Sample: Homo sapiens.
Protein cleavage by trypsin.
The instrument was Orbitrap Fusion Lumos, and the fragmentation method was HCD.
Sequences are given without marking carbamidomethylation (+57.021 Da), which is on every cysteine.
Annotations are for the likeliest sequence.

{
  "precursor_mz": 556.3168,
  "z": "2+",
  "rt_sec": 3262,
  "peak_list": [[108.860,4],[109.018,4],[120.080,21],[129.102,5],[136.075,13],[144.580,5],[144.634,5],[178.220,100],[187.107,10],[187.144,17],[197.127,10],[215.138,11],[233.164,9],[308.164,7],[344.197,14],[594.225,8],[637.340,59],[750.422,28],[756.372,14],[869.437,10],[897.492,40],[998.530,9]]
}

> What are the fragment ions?
- y4, 637.340
- y5, 750.422
- y6, 897.492
- y7, 998.530
- b2, 215.138
- b2-H2O, 197.127
- b3-H2O, 344.197
- a2, 187.144
- immonium F, 120.080
- immonium Y, 136.075

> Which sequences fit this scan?
LTFLGK(+114.04)YR - high